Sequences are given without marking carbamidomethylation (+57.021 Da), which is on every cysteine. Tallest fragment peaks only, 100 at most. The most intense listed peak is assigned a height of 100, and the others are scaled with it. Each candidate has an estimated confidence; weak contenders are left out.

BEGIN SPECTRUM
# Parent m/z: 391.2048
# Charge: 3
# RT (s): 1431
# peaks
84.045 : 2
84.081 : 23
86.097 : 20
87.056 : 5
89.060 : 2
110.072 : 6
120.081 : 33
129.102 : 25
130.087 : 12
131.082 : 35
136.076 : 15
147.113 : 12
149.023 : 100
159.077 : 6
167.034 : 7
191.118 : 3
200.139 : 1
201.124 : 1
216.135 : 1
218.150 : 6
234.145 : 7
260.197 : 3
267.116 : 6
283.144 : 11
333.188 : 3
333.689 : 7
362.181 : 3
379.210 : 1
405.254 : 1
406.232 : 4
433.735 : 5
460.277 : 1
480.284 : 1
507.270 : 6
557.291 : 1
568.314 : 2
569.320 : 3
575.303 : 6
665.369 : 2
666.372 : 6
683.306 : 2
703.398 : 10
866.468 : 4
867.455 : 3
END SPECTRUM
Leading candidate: SAFYKDEIAK
Confidence in the match: 99%
Modifications: none; Molecular formula: C54H82N12O17; Matched intensity: 54%; Backbone bonds with an ion: 7 of 9; Source protein: Transaldolase (tal, P56108)
Peak identities:
a2	131.082
Imm-F	120.081
y1-H2O	129.102
Imm-K-NH3	84.081
Imm-L/I	86.097
Imm-Y	136.076
y1-NH3	130.087
y1	147.113
y6	703.398
y5	575.303
b2	159.077
y2	218.150
y8++	507.270
y7++	433.735
y7	866.468
Imm-E-H2O	84.045
y5-H2O	557.291
y4	460.277
y2-NH3	201.124
y2-H2O	200.139

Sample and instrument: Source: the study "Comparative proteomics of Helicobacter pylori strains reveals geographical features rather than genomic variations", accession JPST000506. Experimental condition: organism: Helicobacter pylori. Proteins were proteolysed with trypsin.